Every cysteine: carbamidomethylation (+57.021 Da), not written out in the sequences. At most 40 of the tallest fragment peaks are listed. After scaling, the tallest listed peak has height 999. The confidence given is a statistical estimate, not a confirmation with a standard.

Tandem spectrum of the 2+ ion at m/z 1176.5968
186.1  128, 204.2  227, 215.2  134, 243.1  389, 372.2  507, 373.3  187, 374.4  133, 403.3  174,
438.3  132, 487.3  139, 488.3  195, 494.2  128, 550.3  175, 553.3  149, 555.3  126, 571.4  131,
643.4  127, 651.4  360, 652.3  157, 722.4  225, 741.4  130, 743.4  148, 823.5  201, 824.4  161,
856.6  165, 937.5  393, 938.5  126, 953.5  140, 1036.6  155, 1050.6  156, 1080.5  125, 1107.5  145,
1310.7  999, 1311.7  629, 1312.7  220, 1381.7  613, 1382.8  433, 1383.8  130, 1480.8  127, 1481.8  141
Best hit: IEEINSWVAPYLNTATFQAGK
Match confidence: firm
Modified residues: none
Molecular formula: C108H162N26O33
Theoretical neutral mass: 2351.1798 Da
Precursor mass error: -0.3 ppm
Explained intensity: 71%
Peptide ends: one end was not made by the enzyme
Residues whose order the peaks leave open: I1-E2, I4-W7, P10-Y11, Q18-A19, G20-K21
What each peak is:
186.1  128 [y2-H2O+], 204.2  227 [y2+], 215.2  134 [a2+], 243.1  389 [b2+], 372.2  507 [b3+], 373.3  187 [?], 374.4  133 [?], 403.3  174 [y4+],
438.3  132 [?], 487.3  139 [?], 488.3  195 [?], 494.2  128 [?], 550.3  175 [y5+], 553.3  149 [?], 555.3  126 [?], 571.4  131 [a5+],
643.4  127 [?], 651.4  360 [y6+], 652.3  157 [y6+ 13C], 722.4  225 [y7+], 741.4  130 [?], 743.4  148 [?], 823.5  201 [y8+], 824.4  161 [?],
856.6  165 [?], 937.5  393 [y9+], 938.5  126 [y9+ 13C], 953.5  140 [b8-H2O+], 1036.6  155 [?], 1050.6  156 [y10+], 1080.5  125 [?], 1107.5  145 [?],
1310.7  999 [y12+], 1311.7  629 [y12+ 13C], 1312.7  220 [?], 1381.7  613 [y13+], 1382.8  433 [y13+ 13C], 1383.8  130 [?], 1480.8  127 [y14+], 1481.8  141 [y14+ 13C]

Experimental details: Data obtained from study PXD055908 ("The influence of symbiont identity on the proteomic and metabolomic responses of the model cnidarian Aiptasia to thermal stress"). Species sampled: Exaiptasia diaphana. The sample: material: host tissue fraction (symbionts removed). Protease: trypsin. Instrument: Orbitrap Fusion Lumos, HCD. Expect fragment mass errors of up to 0.5 m/z.